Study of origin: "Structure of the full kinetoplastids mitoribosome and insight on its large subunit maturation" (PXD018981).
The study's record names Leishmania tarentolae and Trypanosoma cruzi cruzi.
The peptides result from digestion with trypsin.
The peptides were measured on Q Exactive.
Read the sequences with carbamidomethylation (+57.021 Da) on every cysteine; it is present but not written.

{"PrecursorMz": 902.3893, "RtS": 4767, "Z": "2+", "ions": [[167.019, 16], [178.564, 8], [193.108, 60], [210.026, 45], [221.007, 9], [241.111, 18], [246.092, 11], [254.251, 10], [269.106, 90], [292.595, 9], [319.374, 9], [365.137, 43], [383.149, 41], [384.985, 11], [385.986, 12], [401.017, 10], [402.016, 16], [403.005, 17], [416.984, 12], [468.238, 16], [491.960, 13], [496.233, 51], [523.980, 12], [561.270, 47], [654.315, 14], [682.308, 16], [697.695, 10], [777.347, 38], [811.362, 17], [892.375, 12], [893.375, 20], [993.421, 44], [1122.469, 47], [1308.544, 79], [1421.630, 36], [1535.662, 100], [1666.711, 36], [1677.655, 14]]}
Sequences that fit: {"HMNLWETDTDASNNR": 0.99}
Calculated mass: 1802.7642 Da; Share of listed intensity explained: 73%; Bonds covered: 9 of 14; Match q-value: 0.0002; Neutral mass: 1802.764 Da
Explained peaks: 561.270 y5 | 777.347 y7 | 892.375 y8 | 993.421 y9 | 1122.469 y10 | 1308.544 y11 | 1421.630 y12 | 1535.662 y13 | 1666.711 y14 | 269.106 b2 | 383.149 b3 | 496.233 b4 | 682.308 b5 | 811.362 b6 | 365.137 b3-H2O | 241.111 a2 | 468.238 a4 | 654.315 a5 | 893.375 p-H2O(2+) | 246.092 int MN